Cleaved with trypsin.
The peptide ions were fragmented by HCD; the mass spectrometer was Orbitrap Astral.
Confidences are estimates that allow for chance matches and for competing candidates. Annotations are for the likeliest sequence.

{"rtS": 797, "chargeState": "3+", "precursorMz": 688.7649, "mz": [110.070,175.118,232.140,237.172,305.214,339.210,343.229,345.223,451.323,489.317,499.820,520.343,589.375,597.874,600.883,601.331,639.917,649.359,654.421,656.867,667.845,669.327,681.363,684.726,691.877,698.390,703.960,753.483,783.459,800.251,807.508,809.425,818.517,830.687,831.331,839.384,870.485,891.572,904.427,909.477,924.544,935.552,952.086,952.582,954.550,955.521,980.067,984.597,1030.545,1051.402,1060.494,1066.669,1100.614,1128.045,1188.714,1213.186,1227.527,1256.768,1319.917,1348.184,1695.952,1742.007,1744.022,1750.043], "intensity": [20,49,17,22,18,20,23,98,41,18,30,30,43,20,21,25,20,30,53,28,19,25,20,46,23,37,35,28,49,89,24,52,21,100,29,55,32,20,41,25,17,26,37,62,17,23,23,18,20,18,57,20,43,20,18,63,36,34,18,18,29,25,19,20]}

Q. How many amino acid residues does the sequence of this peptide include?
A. The peptide is 13 residues long.

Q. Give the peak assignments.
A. y1 +R = 175.12, y2 +G = 232.14, y3 +L = 345.22, y10 = 1066.67, b3++ +(+304.21)-FK(+304.21)N = 499.82, b5++ +PV = 597.87, b6++ +L = 654.42, b7++ +V = 703.96, b8++ +V = 753.48, y9-NH3 = 952.58, b5-NH3++ = 589.38, whole tag = 305.21

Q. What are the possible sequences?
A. {"(+304.21)-FK(+304.21)NPVLVVVDLGR": "almost certain"}

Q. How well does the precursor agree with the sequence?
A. The expected m/z is 688.7657, making the error -1.1 ppm.